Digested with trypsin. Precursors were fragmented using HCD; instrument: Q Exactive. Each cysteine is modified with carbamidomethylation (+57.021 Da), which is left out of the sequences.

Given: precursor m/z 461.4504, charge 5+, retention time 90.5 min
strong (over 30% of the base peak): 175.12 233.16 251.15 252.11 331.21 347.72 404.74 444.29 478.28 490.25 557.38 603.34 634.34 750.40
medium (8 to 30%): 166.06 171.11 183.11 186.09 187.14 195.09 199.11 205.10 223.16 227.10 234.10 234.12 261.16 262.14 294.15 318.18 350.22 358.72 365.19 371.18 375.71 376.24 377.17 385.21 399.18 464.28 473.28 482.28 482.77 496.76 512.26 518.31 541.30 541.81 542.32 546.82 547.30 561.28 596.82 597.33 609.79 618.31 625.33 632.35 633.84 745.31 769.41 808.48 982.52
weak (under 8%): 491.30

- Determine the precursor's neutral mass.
  Evaluating 5 × (m/z − 1.00728) gives 2302.216 Da.

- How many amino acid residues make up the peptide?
  The peptide is 21 residues long.

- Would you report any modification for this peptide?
  Negative.

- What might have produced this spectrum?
  - KSFKPEFGAENIFGGHLLGVR, high

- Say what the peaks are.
  y1 (175.12); y3 (331.21); y4 (444.29); y5 (557.38); y6 2+ (347.72); y7 2+ (376.24); y8 (808.48); y8 2+ (404.74); y9 2+ (478.28); b4 (491.30); b9 2+ (496.76); b10 2+ (561.28); b11 2+ (618.31); b2-NH3 (199.11); b4-H2O (473.28); b11-NH3 2+ (609.79); internal GGH (252.11); internal GGHL (365.19); internal FGGH (399.18)
Further peaks fit a co-eluting peptide: GLFIIDDK (2+, m/z 460.76): b2 (171.11); y2 (262.14); b3 (318.18); y3 (377.17); y4 (490.25); y5 (603.34); y6 (750.40)